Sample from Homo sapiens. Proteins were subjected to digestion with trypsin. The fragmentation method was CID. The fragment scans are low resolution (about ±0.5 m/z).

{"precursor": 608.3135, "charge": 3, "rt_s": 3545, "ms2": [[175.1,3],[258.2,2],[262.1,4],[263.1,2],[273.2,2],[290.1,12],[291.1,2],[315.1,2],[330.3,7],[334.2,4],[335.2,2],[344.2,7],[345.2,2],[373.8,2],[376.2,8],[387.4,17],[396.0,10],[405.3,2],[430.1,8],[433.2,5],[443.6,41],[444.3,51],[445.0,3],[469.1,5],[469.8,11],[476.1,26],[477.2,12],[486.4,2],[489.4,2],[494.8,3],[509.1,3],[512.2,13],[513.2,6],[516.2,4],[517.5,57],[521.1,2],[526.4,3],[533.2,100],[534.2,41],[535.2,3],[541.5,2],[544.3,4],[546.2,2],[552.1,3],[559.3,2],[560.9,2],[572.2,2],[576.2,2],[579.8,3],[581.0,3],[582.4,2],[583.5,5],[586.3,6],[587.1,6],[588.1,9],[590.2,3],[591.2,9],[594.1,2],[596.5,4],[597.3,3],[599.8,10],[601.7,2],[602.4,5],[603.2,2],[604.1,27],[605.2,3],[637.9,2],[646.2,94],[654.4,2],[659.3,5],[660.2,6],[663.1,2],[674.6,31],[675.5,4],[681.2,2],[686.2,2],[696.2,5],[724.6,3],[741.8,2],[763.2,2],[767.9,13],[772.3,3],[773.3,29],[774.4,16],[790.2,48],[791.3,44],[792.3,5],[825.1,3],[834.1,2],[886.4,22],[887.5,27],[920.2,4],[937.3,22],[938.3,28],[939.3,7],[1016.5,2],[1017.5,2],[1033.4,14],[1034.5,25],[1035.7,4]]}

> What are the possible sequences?
(tmt)-NPAFNLFWAGWDR
Est. probability: 99%

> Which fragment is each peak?
175.1 -> y1 | 290.1 -> y2 | 344.2 -> b1 | 396.0 -> y6++ | 443.6 -> b6++ | 469.1 -> y7++ | 476.1 -> y3 | 512.2 -> b3 | 517.5 -> b7++ | 533.2 -> y4 | 534.2 -> y4 iso1 | 587.1 -> y5-NH3 | 604.1 -> y5 | 605.2 -> y5 iso1 | 646.2 -> b9++ | 659.3 -> b4 | 674.6 -> b10++ | 767.9 -> b11++ | 773.3 -> b5 | 774.4 -> b5 iso1 | 790.2 -> y6 | 886.4 -> b6 | 937.3 -> y7 | 1033.4 -> b7

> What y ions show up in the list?
y1, y2, y3, y4, y5, y6 and y7.

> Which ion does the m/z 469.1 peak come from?
m/z 469.1 is due to y7++, that is, the last 7 residues (FWAGWDR), charge 2+.

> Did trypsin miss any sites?
Zero.

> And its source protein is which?
Protease 1 (P15636, Achromobacter lyticus), residues 329 to 341.